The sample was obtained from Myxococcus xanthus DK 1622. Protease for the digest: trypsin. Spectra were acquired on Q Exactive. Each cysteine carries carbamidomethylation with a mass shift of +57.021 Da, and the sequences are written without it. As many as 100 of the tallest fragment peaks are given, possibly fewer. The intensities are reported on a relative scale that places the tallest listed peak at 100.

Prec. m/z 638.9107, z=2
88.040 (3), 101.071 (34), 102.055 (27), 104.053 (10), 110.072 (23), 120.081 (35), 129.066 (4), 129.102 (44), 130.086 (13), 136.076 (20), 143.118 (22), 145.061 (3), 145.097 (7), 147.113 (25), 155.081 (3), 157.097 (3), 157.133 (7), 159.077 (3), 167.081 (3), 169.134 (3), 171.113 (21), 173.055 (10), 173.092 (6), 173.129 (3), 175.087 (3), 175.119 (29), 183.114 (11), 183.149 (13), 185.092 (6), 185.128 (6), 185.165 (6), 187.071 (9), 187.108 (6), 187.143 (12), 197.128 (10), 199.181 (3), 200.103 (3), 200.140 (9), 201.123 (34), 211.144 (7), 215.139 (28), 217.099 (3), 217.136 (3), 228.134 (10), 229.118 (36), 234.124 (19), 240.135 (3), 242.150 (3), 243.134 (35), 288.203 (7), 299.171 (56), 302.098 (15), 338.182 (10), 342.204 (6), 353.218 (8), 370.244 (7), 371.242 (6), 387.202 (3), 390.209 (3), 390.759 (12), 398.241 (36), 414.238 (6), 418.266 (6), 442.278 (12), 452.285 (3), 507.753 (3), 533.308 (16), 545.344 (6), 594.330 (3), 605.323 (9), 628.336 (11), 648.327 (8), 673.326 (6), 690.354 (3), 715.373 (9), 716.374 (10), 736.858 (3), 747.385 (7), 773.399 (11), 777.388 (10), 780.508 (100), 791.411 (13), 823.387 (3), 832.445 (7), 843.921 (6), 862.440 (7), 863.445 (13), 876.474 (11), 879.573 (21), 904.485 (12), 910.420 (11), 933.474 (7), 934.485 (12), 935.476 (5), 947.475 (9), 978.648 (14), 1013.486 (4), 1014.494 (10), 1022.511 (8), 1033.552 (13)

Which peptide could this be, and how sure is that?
{"GLQVVPLKPGLR": "99%"}

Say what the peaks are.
{"imm. Q": 101.071, "a2": 143.118, "b2": 171.113, "y1": 175.119, "y2": 288.203, "b3": 299.171, "a4": 370.244, "y7 2+": 390.759, "b4": 398.241, "y4": 442.278, "y10-NH3 2+": 545.344, "y7": 780.508, "y8": 879.573, "y9": 978.648}

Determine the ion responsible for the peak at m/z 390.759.
m/z 390.759 = y7 2+; the last 7 residues (PLKPGLR), charge 2+.

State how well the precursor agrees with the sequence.
Theory gives m/z 638.9086; the error is then +3.3 ppm.

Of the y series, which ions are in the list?
y1, y2, y4, y7, y8 and y9.